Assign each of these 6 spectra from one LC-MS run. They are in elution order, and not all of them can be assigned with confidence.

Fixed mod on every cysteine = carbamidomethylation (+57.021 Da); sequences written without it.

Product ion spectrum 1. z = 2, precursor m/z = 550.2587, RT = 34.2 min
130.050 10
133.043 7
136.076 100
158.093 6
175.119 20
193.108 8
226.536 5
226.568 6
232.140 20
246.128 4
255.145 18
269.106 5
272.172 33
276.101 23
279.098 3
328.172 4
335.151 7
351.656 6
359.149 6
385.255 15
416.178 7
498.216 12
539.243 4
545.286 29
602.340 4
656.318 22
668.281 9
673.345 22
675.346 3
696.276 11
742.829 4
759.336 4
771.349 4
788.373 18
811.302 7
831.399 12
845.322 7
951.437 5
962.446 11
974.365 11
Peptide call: HMNDIWQR 0.90
Modified residues: none | Calculated mass: 1098.5029 Da | Error: -0.0 ppm | Share of listed intensity explained: 11% | Residues whose order the peaks leave open: N3-D4, I5-Q7
Fragment ions: 175.12 y1 | 602.34 y4 | 831.40 y6 | 962.45 y7 | 269.11 b2 | 158.09 y1-NH3

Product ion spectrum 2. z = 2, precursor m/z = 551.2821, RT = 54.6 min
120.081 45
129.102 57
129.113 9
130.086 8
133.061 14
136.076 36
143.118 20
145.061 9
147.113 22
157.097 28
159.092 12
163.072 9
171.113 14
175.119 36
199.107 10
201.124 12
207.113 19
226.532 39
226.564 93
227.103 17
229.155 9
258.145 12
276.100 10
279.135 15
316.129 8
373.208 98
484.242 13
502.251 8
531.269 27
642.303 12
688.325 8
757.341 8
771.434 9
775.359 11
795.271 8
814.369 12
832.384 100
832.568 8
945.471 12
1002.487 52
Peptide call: VGIGSWEPEK 0.99
Modified residues: none | Calculated mass: 1100.5502 Da | Error: -0.5 ppm | Share of listed intensity explained: 57% | Residues whose order the peaks leave open: P8-E9
Fragment ions: 147.11 y1 | 373.21 y3 | 502.25 y4 | 688.33 y5 | 775.36 y6 | 832.38 y7 | 945.47 y8 | 1002.49 y9 | 157.10 b2 | 130.09 y1-NH3 | 258.15 y2-H2O | 484.24 y4-H2O | 757.34 y6-H2O | 814.37 y7-H2O | 129.10 a2 | 143.12 internal GI-CO | 145.06 internal GS | 171.11 internal GI | 199.11 internal EP-CO | 227.10 internal EP | 316.13 internal WE | 159.09 immonium W

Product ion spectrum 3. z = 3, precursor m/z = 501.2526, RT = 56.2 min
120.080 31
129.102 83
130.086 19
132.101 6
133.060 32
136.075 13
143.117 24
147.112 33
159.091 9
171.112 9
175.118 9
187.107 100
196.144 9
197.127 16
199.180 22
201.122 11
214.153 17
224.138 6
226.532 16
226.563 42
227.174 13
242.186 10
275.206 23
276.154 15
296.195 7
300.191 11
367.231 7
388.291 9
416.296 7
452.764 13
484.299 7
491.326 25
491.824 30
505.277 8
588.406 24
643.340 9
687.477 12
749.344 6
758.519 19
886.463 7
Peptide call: GIVHAFGADETWAK 0.90
Modified residues: none | Calculated mass: 1500.7361 Da | Error: -0.1 ppm | Share of listed intensity explained: 32% | Residues whose order the peaks leave open: G1-I2, V3-A8, D9-E10, T11-A13
Fragment ions: 147.11 y1 | 505.28 y4 | 749.34 y6 | 171.11 b2 | 129.10 y1-H2O | 130.09 y1-NH3 | 201.12 y2-NH3 | 143.12 a2 | 242.19 a3 | 120.08 immonium F | 159.09 immonium W

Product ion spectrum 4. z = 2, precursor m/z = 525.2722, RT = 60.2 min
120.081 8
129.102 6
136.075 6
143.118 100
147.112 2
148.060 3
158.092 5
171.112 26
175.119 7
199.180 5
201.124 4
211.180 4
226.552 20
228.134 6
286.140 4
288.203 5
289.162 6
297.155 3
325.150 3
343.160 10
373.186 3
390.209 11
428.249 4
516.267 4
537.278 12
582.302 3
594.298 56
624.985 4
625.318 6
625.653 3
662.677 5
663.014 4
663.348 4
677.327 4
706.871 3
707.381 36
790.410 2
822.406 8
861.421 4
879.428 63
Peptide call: GIGDLGFTGGR 0.99
Modified residues: none | Calculated mass: 1048.5302 Da | Error: -0.3 ppm | Share of listed intensity explained: 79% | Residues whose order the peaks leave open: G1-I2
Fragment ions: 175.12 y1 | 289.16 y3 | 390.21 y4 | 537.28 y5 | 594.30 y6 | 707.38 y7 | 822.41 y8 | 879.43 y9 | 171.11 b2 | 228.13 b3 | 343.16 b4 | 158.09 y1-NH3 | 373.19 y4-NH3 | 861.42 y9-H2O | 325.15 b4-H2O | 143.12 a2 | 516.27 precursor-H2O²⁺ | 286.14 internal IGD | 120.08 immonium F

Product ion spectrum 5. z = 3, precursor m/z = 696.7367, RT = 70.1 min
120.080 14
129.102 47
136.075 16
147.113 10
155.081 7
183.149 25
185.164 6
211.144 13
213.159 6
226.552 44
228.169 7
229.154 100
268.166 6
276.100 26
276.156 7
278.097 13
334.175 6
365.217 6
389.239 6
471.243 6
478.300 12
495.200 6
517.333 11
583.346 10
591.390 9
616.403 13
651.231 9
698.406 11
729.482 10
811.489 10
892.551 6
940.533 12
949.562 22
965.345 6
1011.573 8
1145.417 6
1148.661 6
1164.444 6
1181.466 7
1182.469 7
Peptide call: KVIVEELEAQGYLVKIEK 0.99
Modified residues: none | Calculated mass: 2087.1878 Da | Error: +0.2 ppm | Share of listed intensity explained: 41% | Residues whose order the peaks leave open: K1-V2, I3-E6
Fragment ions: 147.11 y1 | 276.16 y2 | 389.24 y3 | 517.33 y4 | 616.40 y5 | 729.48 y6 | 892.55 y7 | 949.56 y8 | 1148.66 y10 | 228.17 b2 | 698.41 b6 | 811.49 b7 | 940.53 b8 | 1011.57 b9 | 129.10 y1-H2O | 211.14 b2-NH3 | 334.18 internal GYL | 471.24 internal IVEE | 136.08 immonium Y

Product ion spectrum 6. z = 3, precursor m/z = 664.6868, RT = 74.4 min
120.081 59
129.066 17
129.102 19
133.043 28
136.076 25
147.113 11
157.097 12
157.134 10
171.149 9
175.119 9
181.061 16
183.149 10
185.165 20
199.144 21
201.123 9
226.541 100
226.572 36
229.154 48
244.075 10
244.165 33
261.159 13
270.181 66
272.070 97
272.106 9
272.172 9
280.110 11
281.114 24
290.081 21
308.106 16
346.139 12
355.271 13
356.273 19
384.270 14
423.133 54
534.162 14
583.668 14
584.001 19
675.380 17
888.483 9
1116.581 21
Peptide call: SPAGAHAQFLSHLFGNLPK 0.60
Fragment ions: 147.11 y1 | 244.17 y2 | 675.38 y6 | 129.10 y1-H2O | 157.10 a2 | 120.08 immonium F

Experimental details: The sample analysed here came from Fervidobacterium changbaicum. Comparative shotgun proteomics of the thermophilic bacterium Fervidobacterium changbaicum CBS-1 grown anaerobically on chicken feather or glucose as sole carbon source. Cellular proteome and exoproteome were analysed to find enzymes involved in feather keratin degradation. Experimental condition: strain: CBS-1; genome: CP026721. The sample was digested using trypsin. Instrument = Orbitrap Exploris 480.